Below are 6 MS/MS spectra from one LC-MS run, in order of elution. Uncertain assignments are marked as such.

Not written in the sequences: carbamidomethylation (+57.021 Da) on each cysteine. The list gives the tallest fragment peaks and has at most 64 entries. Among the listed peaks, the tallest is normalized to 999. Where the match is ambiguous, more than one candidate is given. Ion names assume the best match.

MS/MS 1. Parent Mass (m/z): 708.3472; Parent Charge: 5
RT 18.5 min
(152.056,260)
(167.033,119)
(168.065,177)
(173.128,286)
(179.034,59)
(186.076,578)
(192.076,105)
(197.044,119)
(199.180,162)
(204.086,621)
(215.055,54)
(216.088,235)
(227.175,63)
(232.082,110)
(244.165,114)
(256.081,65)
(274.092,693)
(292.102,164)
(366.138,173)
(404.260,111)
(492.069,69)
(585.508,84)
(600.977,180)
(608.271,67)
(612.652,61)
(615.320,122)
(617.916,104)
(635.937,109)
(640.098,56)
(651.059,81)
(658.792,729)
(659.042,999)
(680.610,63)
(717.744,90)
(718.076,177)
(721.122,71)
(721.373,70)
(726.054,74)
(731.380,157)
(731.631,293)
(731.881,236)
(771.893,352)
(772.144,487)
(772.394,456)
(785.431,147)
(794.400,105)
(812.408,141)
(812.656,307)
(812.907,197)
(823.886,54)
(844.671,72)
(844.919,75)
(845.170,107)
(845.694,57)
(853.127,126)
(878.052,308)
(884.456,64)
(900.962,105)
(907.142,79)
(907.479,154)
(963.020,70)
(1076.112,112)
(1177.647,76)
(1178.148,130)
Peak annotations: none
Proposed sequence: unassigned

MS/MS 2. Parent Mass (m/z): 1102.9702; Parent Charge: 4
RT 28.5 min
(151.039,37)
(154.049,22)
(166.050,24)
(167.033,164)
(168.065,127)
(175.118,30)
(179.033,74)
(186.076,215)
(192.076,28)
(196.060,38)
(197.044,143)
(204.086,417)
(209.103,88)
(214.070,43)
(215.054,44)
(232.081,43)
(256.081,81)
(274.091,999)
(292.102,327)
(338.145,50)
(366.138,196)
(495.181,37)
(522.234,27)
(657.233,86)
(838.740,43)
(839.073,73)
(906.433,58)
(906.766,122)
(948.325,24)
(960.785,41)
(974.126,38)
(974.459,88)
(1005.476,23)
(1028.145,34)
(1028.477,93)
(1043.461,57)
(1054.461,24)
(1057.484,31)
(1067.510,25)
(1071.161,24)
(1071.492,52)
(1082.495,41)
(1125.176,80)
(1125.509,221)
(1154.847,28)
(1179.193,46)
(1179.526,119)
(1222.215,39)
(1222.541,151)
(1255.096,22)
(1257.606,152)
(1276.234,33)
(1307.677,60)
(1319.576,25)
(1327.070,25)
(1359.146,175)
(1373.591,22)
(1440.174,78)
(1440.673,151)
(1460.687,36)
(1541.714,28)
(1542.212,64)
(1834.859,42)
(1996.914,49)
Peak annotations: none
Proposed sequence: none found

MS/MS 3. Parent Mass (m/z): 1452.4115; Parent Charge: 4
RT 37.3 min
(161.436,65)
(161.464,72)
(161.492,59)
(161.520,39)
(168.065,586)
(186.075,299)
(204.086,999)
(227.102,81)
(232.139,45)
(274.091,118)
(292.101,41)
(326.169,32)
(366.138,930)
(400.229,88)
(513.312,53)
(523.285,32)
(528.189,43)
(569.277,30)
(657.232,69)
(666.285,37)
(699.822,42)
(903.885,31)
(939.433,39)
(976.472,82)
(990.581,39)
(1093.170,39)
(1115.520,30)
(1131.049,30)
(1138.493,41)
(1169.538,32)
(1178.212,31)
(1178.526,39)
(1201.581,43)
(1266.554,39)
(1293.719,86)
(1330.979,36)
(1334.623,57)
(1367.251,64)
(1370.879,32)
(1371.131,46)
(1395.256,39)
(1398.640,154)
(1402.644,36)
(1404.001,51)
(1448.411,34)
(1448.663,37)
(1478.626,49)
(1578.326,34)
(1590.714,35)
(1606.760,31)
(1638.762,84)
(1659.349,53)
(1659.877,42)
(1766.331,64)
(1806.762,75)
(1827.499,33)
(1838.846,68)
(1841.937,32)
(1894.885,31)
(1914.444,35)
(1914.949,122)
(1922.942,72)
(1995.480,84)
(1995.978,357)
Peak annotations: none
Proposed sequence: no confident match

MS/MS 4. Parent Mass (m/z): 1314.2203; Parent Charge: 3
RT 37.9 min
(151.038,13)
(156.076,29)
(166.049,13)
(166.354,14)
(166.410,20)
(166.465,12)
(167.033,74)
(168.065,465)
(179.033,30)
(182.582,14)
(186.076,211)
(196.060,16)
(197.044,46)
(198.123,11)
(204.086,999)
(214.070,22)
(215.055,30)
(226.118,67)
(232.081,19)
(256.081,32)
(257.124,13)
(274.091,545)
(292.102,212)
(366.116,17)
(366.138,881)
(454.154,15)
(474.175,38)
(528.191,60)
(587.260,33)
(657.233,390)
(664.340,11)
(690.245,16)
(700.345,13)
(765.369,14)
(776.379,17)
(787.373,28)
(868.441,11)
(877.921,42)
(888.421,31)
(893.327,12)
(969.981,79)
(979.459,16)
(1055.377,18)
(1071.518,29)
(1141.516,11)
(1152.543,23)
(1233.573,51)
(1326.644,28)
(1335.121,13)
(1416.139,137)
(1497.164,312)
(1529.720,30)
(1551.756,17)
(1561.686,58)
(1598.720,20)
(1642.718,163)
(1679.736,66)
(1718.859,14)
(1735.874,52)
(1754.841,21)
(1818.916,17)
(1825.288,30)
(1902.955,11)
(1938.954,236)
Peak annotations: {"y1 +H": 156.076, "y2 +T": 257.124, "y4 +GC": 474.175, "y5 +L": 587.260, "y6 +L": 700.345, "y7 +S": 787.373, "y8 +T": 888.421, "y12": 1326.644, "y14 +PQ": 1551.756, "y14²⁺": 776.379, "oxonium HexNAc-2H2O": 168.065, "oxonium HexNAc-H2O": 186.076, "oxonium HexNAc": 204.086, "oxonium NeuAc-H2O": 274.091, "oxonium NeuAc": 292.102, "oxonium HexHexNAc": 366.138, "oxonium Hex2HexNAc": 528.191, "oxonium HexHexNAcNeuAc": 657.233, "Y0²⁺": 868.441, "Y1²⁺": 969.981, "Y2²⁺": 1071.518, "Y3²⁺": 1152.543, "Y4²⁺": 1233.573, "Y0": 1735.874, "Y1": 1938.954, "internal-PQ-CO": 198.123, "internal-PQ": 226.118, "internal-PQPQNV": 664.340}
Proposed sequence: ALPQPQN[Glycan:HexNAc4Hex5NeuAc2]VTSLLGCTH (0.90)
PTMs: an N-glycan of composition HexNAc4Hex5NeuAc2 on N7

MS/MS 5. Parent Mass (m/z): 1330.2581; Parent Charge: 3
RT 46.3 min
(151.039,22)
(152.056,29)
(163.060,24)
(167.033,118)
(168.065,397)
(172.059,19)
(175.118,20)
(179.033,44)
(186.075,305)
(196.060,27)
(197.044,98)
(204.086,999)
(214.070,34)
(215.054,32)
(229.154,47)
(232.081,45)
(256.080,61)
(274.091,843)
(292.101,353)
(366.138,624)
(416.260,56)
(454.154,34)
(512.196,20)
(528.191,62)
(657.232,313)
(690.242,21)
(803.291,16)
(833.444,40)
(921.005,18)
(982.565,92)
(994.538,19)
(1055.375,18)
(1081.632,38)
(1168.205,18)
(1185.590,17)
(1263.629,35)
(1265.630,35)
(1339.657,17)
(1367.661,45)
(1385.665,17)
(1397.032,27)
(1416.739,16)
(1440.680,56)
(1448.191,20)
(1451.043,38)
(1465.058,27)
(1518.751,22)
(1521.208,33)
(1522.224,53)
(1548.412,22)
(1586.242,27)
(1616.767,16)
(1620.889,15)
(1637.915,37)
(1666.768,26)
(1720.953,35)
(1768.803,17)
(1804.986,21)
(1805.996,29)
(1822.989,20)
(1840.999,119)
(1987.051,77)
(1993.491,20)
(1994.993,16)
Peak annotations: {"y1 +R": 175.118, "y3 +QL": 416.260, "y8": 982.565, "y9 +V": 1081.632, "oxonium HexNAc-2H2O": 168.065, "oxonium HexNAc-H2O": 186.075, "oxonium HexNAc": 204.086, "oxonium NeuAc-H2O": 274.091, "oxonium NeuAc": 292.101, "oxonium HexHexNAc": 366.138, "oxonium HexHexNAcFuc": 512.196, "oxonium Hex2HexNAc": 528.191, "oxonium HexHexNAcNeuAc": 657.232, "Y1²⁺": 921.005, "Y5²⁺": 1265.630, "Y0": 1637.915, "Y1": 1840.999, "Y1+Fuc": 1987.051}
Proposed sequence: N[Glycan:HexNAc4Hex5Fuc1NeuAc2]LTEVVPQLLDQLR (0.90)
PTMs: an N-glycan of composition HexNAc4Hex5Fuc1NeuAc2 on N1

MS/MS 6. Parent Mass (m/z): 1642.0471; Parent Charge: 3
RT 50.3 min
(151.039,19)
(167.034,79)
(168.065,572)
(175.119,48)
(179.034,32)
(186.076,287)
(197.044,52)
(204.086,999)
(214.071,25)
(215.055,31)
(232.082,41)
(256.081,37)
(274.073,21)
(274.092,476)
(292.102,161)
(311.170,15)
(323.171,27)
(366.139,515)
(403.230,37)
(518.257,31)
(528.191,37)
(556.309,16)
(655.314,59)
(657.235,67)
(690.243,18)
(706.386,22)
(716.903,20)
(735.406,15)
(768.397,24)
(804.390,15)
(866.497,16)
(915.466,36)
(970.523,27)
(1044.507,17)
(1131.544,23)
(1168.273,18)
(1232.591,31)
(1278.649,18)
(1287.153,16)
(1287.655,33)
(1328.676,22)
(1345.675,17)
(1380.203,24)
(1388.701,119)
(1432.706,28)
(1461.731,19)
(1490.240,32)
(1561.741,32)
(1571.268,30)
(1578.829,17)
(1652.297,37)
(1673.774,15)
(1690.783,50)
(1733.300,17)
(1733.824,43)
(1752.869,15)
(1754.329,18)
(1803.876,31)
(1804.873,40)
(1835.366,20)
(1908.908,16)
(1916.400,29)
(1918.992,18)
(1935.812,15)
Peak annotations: {"y1 +R": 175.119, "y3 +ID": 403.230, "y4 +D": 518.257, "y5 +H": 655.314, "y6 +I": 768.397, "y7 +F": 915.466, "y8 +E": 1044.507, "y9 +S": 1131.544, "y10 +T": 1232.591, "y11 +L": 1345.675, "y12 +S": 1432.706, "y13 +E": 1561.741, "y14 +E": 1690.783, "y15 +I": 1803.876, "b5": 556.309, "b17": 1918.992, "y14-NH3": 1673.774, "b3-H2O": 311.170, "b8-NH3": 866.497, "oxonium HexNAc-2H2O": 168.065, "oxonium HexNAc-H2O": 186.076, "oxonium HexNAc": 204.086, "oxonium NeuAc-H2O": 274.092, "oxonium NeuAc": 292.102, "oxonium HexHexNAc": 366.139, "oxonium Hex2HexNAc": 528.191, "oxonium HexHexNAcNeuAc": 657.235, "Y0²⁺": 1287.153, "Y1²⁺": 1388.701, "Y1+Fuc²⁺": 1461.731, "Y2²⁺": 1490.240, "Y3²⁺": 1571.268, "Y4²⁺": 1652.297, "Y5²⁺": 1733.300, "Y0²⁺ M+1": 1287.655, "y15 M+1": 1804.873}
Proposed sequence: VTQN[Glycan:HexNAc4Hex5Fuc1NeuAc2]LTLIEESLTSEFIHDIDR (0.90)
PTMs: an N-glycan of composition HexNAc4Hex5Fuc1NeuAc2 on N4

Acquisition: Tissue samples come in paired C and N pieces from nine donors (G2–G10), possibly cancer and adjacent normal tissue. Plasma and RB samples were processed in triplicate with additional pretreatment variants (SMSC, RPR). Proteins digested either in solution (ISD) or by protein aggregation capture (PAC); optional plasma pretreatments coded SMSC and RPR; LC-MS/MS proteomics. Protease used: trypsin. Precursors were fragmented using HCD.